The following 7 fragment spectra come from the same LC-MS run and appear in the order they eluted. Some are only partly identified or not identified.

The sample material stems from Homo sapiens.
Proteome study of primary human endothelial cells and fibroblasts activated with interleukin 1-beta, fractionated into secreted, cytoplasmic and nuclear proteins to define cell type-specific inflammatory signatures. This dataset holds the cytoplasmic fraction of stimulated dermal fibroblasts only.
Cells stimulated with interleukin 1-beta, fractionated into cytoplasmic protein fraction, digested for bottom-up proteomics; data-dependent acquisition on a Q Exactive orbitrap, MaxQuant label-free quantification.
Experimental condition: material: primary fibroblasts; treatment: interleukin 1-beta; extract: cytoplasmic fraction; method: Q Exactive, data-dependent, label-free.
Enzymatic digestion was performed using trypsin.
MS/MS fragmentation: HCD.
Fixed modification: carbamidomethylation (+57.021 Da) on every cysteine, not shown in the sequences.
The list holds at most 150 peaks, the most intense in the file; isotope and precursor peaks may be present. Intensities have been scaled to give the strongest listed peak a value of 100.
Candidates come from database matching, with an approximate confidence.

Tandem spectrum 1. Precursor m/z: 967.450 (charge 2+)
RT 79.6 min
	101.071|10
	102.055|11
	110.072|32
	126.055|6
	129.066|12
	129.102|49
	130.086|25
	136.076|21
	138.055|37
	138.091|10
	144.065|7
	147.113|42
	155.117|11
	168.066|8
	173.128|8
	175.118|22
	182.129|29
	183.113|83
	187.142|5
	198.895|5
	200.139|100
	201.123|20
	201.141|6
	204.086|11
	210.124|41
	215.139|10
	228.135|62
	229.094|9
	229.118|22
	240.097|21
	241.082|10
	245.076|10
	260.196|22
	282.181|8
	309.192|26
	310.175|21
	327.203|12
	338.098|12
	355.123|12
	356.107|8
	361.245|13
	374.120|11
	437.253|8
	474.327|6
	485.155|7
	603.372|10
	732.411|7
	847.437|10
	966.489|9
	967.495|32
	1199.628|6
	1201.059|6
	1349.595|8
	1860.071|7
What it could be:
1. QVVEQDEEEDEELTLK via the M+1 peak, probable
Intensity explained: 56%
Bonds covered: 10 of 15
Precursor neutral mass: 1932.885 Da (M+1 peak)
Residues whose order the peaks leave open: Q1-V2, E4-Q5, D6-E9
Ions assigned: 101.071 -> a1+, 102.055 -> immonium E, 129.102 -> y1-H2O+, 130.086 -> y1-NH3+, 147.113 -> y1+, 187.142 -> internal-LT-CO, 200.139 -> a2+, 201.123 -> internal-VE-CO, 201.141 -> a2+ isotope, 210.124 -> b2-H2O+, 215.139 -> internal-LT, 228.135 -> b2+, 229.118 -> internal-VE, 245.076 -> internal-DE, 260.196 -> y2+, 309.192 -> b3-H2O+, 310.175 -> b3-NH3+, 327.203 -> b3+, 356.107 -> internal-DEE-H2O, 361.245 -> y3+, 374.120 -> internal-DEE, 474.327 -> y4+, 603.372 -> y5+, 732.411 -> y6+, 847.437 -> y7+, 1349.595 -> y11+

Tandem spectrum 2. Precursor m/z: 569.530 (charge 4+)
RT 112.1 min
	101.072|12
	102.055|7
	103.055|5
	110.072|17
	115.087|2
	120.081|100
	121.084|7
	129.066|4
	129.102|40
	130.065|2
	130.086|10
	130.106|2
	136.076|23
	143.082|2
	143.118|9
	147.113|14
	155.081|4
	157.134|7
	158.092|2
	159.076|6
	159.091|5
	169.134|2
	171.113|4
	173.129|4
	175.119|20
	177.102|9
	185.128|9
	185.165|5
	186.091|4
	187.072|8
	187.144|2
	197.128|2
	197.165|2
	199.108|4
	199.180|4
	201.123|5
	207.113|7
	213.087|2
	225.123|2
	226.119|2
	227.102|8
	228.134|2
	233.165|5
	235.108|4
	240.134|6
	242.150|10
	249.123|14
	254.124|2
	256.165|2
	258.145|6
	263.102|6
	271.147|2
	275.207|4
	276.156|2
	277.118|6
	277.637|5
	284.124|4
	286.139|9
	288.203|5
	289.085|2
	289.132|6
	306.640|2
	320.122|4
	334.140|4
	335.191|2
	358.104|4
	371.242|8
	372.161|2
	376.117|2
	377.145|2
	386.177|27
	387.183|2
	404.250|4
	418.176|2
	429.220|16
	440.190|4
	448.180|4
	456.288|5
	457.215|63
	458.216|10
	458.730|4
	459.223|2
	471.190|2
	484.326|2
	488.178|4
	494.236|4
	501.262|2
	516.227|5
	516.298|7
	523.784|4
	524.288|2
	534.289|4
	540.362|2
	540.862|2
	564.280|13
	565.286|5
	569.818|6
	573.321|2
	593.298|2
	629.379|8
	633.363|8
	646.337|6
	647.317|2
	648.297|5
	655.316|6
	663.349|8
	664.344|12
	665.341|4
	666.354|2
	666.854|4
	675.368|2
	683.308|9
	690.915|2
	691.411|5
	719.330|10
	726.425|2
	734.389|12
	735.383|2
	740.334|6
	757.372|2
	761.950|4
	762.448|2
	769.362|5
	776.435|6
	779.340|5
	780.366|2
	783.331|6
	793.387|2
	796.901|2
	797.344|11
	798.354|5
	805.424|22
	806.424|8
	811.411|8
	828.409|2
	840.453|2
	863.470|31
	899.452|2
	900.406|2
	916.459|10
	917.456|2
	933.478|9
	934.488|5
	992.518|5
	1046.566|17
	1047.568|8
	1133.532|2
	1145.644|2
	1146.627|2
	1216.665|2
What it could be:
1. NRDAPEGGFDAVLQAAVCKEK, probable
Intensity explained: 60%
Bonds covered: 19 of 20
Precursor neutral mass: 2274.091 Da
Residues whose order the peaks leave open: N1-R2
Ions assigned: 101.072 -> immonium Q, 102.055 -> immonium E, 115.087 -> internal-AA-CO, 120.081 -> immonium F, 121.084 -> immonium F isotope, 129.102 -> y1-H2O+, 130.086 -> y1-NH3+, 130.106 -> y1-H2O+ isotope, 143.082 -> internal-AA, 143.118 -> internal-AV-CO, 147.113 -> y1+, 159.076 -> internal-DA-CO, 171.113 -> internal-AV, 187.072 -> internal-DA, 199.108 -> internal-PE-CO, 227.102 -> internal-PE, 235.108 -> internal-FD-CO, 242.150 -> internal-LQ, 254.124 -> b2-NH3+, 258.145 -> y2-H2O+, 263.102 -> internal-FD, 271.147 -> b2+, 276.156 -> y2+, 277.637 -> b5++, 284.124 -> internal-DAP, 286.139 -> internal-DAV, 289.132 -> internal-CK, 320.122 -> internal-GFD, 334.140 -> internal-FDA, 377.145 -> internal-GGFD, 386.177 -> b3+, 387.183 -> b3+ isotope, 404.250 -> y3+, 418.176 -> internal-CKE, 429.220 -> a4+, 440.190 -> b4-NH3+, 457.215 -> b4+, 458.216 -> b4+ isotope, 458.730 -> y8-NH3++, 459.223 -> b4+ 2nd isotope, 523.784 -> y9++, 524.288 -> y9++ isotope, 564.280 -> y4+, 565.286 -> y4+ isotope, 573.321 -> y10++, 655.316 -> a6+, 663.349 -> y5+, 666.354 -> y12++, 683.308 -> b6+, 734.389 -> y6+, 740.334 -> b7+, 769.362 -> a8+, 779.340 -> b8-H2O+, 796.901 -> y15++, 797.344 -> b8+, 798.354 -> b8+ isotope, 805.424 -> y7+, 806.424 -> y7+ isotope, 916.459 -> y8-NH3+, 917.456 -> y8-NH3+ isotope, 933.478 -> y8+, 934.488 -> y8+ isotope, 1046.566 -> y9+, 1047.568 -> y9+ isotope, 1145.644 -> y10+, 1216.665 -> y11+

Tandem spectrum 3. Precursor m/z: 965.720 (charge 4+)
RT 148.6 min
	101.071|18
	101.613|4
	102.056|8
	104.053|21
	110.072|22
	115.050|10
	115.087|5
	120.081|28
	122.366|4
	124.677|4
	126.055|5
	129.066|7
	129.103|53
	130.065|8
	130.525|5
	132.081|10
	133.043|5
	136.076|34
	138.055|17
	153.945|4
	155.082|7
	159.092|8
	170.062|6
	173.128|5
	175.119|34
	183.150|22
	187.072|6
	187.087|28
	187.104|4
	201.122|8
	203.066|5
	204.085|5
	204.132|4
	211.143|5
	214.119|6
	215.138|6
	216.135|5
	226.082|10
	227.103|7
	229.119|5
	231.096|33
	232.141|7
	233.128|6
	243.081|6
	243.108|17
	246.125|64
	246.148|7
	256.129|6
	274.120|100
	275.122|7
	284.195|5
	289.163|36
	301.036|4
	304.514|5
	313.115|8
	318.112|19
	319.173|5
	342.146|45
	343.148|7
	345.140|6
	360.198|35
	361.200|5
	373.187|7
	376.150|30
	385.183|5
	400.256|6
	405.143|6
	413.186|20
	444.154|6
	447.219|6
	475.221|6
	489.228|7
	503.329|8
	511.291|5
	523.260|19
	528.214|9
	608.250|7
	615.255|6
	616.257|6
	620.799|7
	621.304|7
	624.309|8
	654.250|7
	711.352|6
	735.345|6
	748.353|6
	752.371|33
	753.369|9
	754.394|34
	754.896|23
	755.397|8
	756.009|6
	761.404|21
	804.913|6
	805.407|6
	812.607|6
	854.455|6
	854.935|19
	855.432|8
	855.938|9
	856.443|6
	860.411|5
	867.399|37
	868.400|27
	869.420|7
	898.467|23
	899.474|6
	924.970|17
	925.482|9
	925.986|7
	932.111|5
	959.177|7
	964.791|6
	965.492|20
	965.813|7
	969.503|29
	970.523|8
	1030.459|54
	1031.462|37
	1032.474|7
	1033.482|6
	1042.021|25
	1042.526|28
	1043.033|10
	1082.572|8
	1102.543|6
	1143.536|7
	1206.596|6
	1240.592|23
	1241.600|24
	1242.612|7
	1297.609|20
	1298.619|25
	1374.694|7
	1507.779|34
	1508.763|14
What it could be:
1. SWVNQMESQTGEASKLPYDVTPEQALAHEEVKTR via the M+1 peak, uncertain
2. SWVN[+0.9840]QMESQTGEASKLPYDVTPEQALAHEEVKTR, outside chance
3. SWVNQ[+0.9840]MESQTGEASKLPYDVTPEQALAHEEVKTR, outside chance
4. SWVNQMESQ[+0.9840]TGEASKLPYDVTPEQALAHEEVKTR, outside chance
Precursor neutral mass: 3858.851 Da (M+1 peak)
Ions assigned, assuming the first: 101.071 -> immonium Q, 102.056 -> immonium E, 104.053 -> immonium M, 110.072 -> immonium H, 136.076 -> immonium Y, 159.092 -> immonium W, 175.119 -> y1+, 246.125 -> a2+, 274.120 -> b2+, 275.122 -> b2+ isotope, 345.140 -> internal-ESQ, 373.187 -> b3+, 376.150 -> internal-PYD, 400.256 -> internal-ASKL, 503.329 -> y4+, 754.394 -> y13++, 754.896 -> y13++ isotope, 755.397 -> y13++ 2nd isotope, 761.404 -> y6+, 804.913 -> y14++, 854.455 -> y15++, 898.467 -> y7+, 899.474 -> y7+ isotope, 969.503 -> y8+, 1042.021 -> y18++, 1042.526 -> y18++ isotope, 1043.033 -> y18++ 2nd isotope, 1082.572 -> y9+, 1507.779 -> y13+

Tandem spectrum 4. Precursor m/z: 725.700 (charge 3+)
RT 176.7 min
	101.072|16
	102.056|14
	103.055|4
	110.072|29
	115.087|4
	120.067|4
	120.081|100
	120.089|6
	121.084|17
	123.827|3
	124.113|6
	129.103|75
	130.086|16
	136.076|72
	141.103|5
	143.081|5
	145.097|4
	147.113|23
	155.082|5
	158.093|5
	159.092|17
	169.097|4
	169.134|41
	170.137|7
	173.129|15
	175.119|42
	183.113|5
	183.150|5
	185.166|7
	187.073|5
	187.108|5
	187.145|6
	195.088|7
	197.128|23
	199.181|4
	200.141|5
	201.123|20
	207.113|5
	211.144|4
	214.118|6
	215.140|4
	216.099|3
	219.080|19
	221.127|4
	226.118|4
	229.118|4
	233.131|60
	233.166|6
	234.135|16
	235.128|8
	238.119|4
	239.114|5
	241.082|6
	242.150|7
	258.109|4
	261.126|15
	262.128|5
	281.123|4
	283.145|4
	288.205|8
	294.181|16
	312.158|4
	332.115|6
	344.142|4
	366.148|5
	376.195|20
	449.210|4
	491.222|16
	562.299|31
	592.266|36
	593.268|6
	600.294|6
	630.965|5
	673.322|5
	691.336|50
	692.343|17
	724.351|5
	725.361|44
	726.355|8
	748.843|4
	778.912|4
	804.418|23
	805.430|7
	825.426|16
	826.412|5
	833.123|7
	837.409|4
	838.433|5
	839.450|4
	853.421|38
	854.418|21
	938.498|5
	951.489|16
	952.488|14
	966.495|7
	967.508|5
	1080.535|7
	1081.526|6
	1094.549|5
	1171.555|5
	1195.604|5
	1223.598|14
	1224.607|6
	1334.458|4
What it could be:
1. REYLYQLQEFLVTDNSR via the M+1 peak, probable
Intensity explained: 53%
Bonds covered: 12 of 16
Precursor neutral mass: 2174.078 Da (M+1 peak)
Residues whose order the peaks leave open: R1-Y3, Y5-Q6, N15-S16
Ions assigned: 101.072 -> immonium Q, 102.056 -> immonium E, 120.081 -> immonium F, 121.084 -> immonium F isotope, 136.076 -> immonium Y, 158.093 -> y1-NH3+, 173.129 -> internal-VT-CO, 175.119 -> y1+, 183.113 -> internal-VT-H2O, 201.123 -> internal-VT, 242.150 -> internal-QL, 258.109 -> internal-QE, 376.195 -> y3+, 449.210 -> b3+, 491.222 -> y4+, 562.299 -> b4+, 592.266 -> y5+, 593.268 -> y5+ isotope, 673.322 -> y6-H2O+, 691.336 -> y6+, 692.343 -> y6+ isotope, 725.361 -> parent+++, 804.418 -> y7+, 825.426 -> a6+, 853.421 -> b6+, 854.418 -> b6+ isotope, 951.489 -> y8+, 952.488 -> y8+ isotope, 966.495 -> b7+, 1080.535 -> y9+, 1094.549 -> b8+, 1195.604 -> a9+, 1223.598 -> b9+, 1224.607 -> b9+ isotope

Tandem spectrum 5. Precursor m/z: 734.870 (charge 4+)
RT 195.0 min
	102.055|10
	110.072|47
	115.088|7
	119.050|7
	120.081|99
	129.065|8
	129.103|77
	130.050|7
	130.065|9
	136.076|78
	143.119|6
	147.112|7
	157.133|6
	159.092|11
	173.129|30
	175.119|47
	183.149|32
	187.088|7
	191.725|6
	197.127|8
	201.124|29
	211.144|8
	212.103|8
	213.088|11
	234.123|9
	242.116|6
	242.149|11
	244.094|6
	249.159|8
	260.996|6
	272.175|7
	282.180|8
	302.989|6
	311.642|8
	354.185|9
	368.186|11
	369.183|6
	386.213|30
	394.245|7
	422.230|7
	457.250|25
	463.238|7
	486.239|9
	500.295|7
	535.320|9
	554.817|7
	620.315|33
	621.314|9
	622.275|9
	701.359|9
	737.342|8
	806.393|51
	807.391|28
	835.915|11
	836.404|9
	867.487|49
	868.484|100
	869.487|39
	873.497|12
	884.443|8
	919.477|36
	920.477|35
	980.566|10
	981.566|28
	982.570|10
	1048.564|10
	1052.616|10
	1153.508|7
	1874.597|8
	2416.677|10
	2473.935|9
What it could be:
1. ISPLCHNLFALYDENTKLWYAPNR via the M+1 peak, probable
Intensity explained: 51%
Bonds covered: 7 of 23
Precursor neutral mass: 2935.451 Da (M+1 peak)
Residues whose order the peaks leave open: I1-S2, P3-K17, P22-N23
Ions assigned: 102.055 -> immonium E, 110.072 -> immonium H, 120.081 -> immonium F, 136.076 -> immonium Y, 159.092 -> immonium W, 173.129 -> a2+, 175.119 -> y1+, 183.149 -> internal-PL-CO, 201.124 -> b2+, 211.144 -> internal-PL, 212.103 -> internal-PN, 244.094 -> internal-EN, 369.183 -> y3-NH3+, 386.213 -> y3+, 457.250 -> y4+, 620.315 -> y5+, 621.314 -> y5+ isotope, 622.275 -> internal-PLCHN, 806.393 -> y6+, 807.391 -> y6+ isotope, 919.477 -> y7+, 920.477 -> y7+ isotope

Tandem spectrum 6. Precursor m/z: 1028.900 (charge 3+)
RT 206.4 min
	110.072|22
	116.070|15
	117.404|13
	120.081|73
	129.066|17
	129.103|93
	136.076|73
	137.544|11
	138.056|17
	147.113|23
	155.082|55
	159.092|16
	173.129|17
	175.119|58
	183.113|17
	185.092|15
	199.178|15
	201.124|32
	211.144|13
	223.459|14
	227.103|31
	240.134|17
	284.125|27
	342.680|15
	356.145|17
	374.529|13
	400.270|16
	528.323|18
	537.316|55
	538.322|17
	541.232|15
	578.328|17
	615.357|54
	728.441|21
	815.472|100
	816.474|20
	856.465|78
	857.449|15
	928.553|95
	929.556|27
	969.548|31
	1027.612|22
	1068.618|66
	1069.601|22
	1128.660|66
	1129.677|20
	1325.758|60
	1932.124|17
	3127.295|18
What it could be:
1. ARVVFGPELVSLGPEEQFTVLSLSAGRPK via the M+1 peak, probable
2. ARVVFGPELVSLGPEEQ[+0.9840]FTVLSLSAGRPK, outside chance
The extra dalton could be deamidation or an isotope peak.
Intensity explained: 67%
Bonds covered: 13 of 28
Precursor neutral mass: 3083.678 Da (M+1 peak)
Residues whose order the peaks leave open: A1-E8, L12-G13, P14-F18, T19-V20, A25-G26, R27-P28
Ions assigned, assuming the first: 120.081 -> immonium F, 129.066 -> internal-AG, 129.103 -> y1-H2O+, 147.113 -> y1+, 155.082 -> internal-GP, 173.129 -> internal-SL-CO, 183.113 -> internal-SL-H2O, 201.124 -> internal-SL, 227.103 -> internal-PE, 284.125 -> internal-GPE, 356.145 -> internal-PEE, 400.270 -> y3+, 528.323 -> y5+, 578.328 -> b11++, 615.357 -> y6+, 728.441 -> y7+, 815.472 -> y8+, 816.474 -> y8+ isotope, 856.465 -> b8+, 928.553 -> y9+, 929.556 -> y9+ isotope, 969.548 -> b9+, 1068.618 -> b10+, 1128.660 -> y11+, 1325.758 -> b13+

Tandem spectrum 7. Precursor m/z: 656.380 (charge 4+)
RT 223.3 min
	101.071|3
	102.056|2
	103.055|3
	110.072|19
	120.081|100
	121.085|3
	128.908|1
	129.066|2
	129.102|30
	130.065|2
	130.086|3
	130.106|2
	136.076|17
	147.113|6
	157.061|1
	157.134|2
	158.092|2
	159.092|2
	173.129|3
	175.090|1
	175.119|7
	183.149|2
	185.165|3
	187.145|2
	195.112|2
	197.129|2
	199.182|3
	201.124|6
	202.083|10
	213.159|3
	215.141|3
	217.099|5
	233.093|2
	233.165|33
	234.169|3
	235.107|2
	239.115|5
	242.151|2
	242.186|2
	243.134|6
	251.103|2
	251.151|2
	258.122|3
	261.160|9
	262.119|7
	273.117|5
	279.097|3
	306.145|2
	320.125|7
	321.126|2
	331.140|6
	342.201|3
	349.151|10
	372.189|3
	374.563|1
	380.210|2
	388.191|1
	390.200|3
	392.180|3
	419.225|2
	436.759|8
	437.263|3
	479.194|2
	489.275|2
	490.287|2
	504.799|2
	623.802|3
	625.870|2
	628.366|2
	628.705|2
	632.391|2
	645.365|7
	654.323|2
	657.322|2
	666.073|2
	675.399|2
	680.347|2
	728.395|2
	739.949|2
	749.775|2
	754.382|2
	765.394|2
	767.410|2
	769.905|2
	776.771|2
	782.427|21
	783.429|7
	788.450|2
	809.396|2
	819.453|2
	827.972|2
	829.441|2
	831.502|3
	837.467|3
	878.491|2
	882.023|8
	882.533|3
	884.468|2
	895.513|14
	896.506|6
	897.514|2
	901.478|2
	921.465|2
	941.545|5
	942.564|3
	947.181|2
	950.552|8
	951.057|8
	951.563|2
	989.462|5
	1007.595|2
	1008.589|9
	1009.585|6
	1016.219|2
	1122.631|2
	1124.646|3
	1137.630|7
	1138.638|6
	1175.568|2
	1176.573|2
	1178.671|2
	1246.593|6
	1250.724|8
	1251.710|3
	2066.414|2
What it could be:
1. IFNSFLHTALKVLEILHRVNEK via the M+1 peak, probable
Intensity explained: 67%
Bonds covered: 15 of 21
Precursor neutral mass: 2621.491 Da (M+1 peak)
Residues whose order the peaks leave open: I1-F2, S4-L6, A9-K11, N20-E21
Ions assigned: 102.056 -> immonium E, 110.072 -> immonium H, 120.081 -> immonium F, 121.085 -> immonium F isotope, 129.102 -> y1-H2O+, 130.086 -> y1-NH3+, 130.106 -> y1-H2O+ isotope, 147.113 -> y1+, 185.165 -> internal-VL-CO, 202.083 -> internal-NS, 213.159 -> internal-VL, 215.141 -> internal-LE-CO, 217.099 -> internal-SF-H2O, 233.165 -> a2+, 234.169 -> a2+ isotope, 235.107 -> internal-SF, 239.115 -> internal-HT, 242.186 -> internal-LK, 243.134 -> internal-LE, 251.151 -> internal-LH, 261.160 -> b2+, 262.119 -> internal-FN, 331.140 -> internal-FNS-H2O, 342.201 -> internal-VLE, 349.151 -> internal-FNS, 372.189 -> y3-H2O+, 390.200 -> y3+, 489.275 -> y4+, 504.799 -> y8++, 625.870 -> y10++, 645.365 -> y5+, 675.399 -> y11++, 749.775 -> y19+++, 765.394 -> y6-NH3+, 782.427 -> y6+, 783.429 -> y6+ isotope, 831.502 -> y14++, 878.491 -> y7-NH3+, 882.023 -> y15++, 895.513 -> y7+, 941.545 -> y16-H2O++, 950.552 -> y16++, 951.057 -> y16++ isotope, 951.563 -> y16++ 2nd isotope, 1008.589 -> y8+, 1009.585 -> y8+ isotope, 1137.630 -> y9+, 1138.638 -> y9+ isotope, 1250.724 -> y10+